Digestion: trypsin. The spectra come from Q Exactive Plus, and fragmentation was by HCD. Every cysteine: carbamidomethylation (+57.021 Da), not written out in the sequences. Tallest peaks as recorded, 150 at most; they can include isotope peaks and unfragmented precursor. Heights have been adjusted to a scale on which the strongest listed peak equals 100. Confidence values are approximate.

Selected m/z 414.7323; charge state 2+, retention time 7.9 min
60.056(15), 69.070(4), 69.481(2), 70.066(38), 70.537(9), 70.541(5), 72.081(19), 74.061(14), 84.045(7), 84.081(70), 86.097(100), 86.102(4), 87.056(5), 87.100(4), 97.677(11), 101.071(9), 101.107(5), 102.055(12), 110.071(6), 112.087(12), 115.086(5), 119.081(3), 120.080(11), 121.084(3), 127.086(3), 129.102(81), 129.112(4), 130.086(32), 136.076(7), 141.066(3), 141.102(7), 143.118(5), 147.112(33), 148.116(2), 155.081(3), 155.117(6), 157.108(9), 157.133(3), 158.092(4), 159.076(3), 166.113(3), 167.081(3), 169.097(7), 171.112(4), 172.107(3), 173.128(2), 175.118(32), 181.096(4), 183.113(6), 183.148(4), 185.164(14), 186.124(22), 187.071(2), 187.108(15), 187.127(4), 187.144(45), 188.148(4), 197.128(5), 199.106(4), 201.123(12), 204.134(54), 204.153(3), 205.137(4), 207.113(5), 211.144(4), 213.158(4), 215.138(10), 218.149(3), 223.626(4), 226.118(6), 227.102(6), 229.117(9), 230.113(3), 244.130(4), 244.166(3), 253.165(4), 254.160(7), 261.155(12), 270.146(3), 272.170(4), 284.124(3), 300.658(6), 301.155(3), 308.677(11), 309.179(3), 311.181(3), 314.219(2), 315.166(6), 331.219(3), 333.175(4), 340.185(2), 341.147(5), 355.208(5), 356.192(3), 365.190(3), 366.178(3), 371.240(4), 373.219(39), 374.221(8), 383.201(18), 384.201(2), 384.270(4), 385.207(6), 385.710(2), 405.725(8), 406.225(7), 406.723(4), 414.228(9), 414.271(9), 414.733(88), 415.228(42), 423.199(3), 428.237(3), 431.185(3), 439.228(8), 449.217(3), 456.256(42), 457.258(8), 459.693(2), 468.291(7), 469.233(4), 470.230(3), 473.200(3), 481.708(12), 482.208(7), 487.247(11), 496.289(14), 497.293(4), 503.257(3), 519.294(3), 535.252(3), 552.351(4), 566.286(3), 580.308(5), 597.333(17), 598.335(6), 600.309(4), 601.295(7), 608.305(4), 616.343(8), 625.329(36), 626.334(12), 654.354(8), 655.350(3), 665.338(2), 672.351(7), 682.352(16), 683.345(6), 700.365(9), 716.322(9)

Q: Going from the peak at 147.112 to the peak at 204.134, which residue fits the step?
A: It works out to 57.022, which fits glycine (G) (residue mass 57.021).

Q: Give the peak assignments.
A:
  86.097 imm. L/I
  414.733 p²⁺
  129.102 y1-H2O
  84.081 imm. K-NH3
  204.134 y2
  70.066 imm. P
  625.329 b5
  147.112 y1
  130.086 y1-NH3
  186.124 y2-H2O
  383.201 b3
  597.333 a5
  682.352 b6
  187.108 y2-NH3
  496.289 b4
  102.055 imm. E
  112.087 imm. R-NH3
  626.334 b5 13C
  405.725 p-H2O²⁺
  654.354 a6
  254.160 b2
  406.225 p-H2O²⁺ 13C
  468.291 a4
  84.045 imm. E-H2O
  672.351 y6
  315.166 y3-H2O
  598.335 a5 13C
  101.107 imm. K
  355.208 a3
  497.293 b4 13C
  187.127 y2-H2O 13C
  205.137 y2 13C
  87.100 imm. L/I 13C
  608.305 b5-NH3
  406.723 p-H2O²⁺ 13C2
  333.175 y3
  129.112 a1
  366.178 b3-NH3
  365.190 b3-H2O
  148.116 y1 13C
  340.185 internal PEL
  384.201 b3 13C

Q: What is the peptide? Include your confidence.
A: {"RPELEGK": 0.98}

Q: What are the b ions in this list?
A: b2, b3, b4, b5 and b6.

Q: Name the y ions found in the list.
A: y1, y2, y3 and y6.

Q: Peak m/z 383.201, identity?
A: The annotation at m/z 383.201 is b3, which stands for the first 3 residues (RPE), charge 1+.

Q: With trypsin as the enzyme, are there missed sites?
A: No missed sites.